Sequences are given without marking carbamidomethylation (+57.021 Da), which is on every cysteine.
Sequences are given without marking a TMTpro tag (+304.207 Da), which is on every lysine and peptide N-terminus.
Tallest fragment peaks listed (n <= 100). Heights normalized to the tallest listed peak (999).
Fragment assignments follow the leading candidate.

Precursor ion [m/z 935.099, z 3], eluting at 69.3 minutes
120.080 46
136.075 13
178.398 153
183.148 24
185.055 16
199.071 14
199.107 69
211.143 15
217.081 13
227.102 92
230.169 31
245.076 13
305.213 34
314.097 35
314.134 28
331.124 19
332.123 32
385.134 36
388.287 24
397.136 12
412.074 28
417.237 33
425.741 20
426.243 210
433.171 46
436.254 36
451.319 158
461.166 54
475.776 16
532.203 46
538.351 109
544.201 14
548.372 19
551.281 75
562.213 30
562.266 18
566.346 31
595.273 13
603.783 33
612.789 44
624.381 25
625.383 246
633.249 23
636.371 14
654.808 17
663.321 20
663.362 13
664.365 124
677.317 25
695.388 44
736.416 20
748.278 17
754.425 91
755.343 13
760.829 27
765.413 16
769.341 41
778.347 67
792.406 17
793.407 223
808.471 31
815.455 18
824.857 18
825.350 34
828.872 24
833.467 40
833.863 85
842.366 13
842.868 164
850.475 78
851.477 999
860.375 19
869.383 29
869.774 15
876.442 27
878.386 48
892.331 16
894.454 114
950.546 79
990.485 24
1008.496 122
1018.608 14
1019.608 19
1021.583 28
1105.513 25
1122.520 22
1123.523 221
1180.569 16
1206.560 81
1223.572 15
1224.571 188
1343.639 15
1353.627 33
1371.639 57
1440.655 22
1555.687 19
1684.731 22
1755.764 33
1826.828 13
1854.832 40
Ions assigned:
y(1) +K: 451.319
y(2) +S: 538.351
y(3) +S: 625.383
y(4) +E: 754.425
y(5) +P: 851.477
y(5) 2+: 426.243
y(6) +V: 950.546
y(6) 2+: 475.776
y(7) +A: 1021.583
b(1) +M: 436.254
b(2) +D: 551.281
b(3) +I: 664.365
b(4) +E: 793.407
b(5) +T: 894.454
b(6) +N: 1008.496
b(7) +D: 1123.523
b(8) +T: 1224.571
b(9) +F: 1371.639
y(4)-H2O: 736.416
y(5)-H2O: 833.467
y(5)-H2O 2+: 417.237
b(5)-H2O: 876.442
b(6)-H2O: 990.485
b(7)-H2O: 1105.513
b(8)-H2O: 1206.560
b(9)-H2O: 1353.627
b(10)-H3PO4: 1440.655
b(11)-H3PO4: 1555.687
b(12)-H3PO4: 1684.731
b(13)-H3PO4: 1755.764
b(14)-H3PO4: 1854.832
a(3): 636.371
a(4): 765.413
a(9): 1343.639
int DT-H2O: 199.071
int PE-CO: 199.107
int DT: 217.081
int PE: 227.102
int DE: 245.076
int PES: 314.134
int TND: 331.124
int S(+79.97)DE: 412.074
immonium F: 120.080
whole tag: 305.213
Candidates:
- MDIETNDTFS(+79.97)DEAVPESSK (98%)
PTMs: phosphorylation on S10; Matched intensity: 69%; Cleavages seen: 16 of 18; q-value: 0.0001; Protein match: Nibrin (NBN, O60934); Order not shown by the fragments: S10-E12

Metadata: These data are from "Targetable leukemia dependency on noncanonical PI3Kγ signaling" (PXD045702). The sample derives from Homo sapiens. Sample conditions: extract: phosphopeptide enrichment (Fe-NTA). Digestion: trypsin. Instrument: Orbitrap Fusion Lumos; fragmentation: HCD.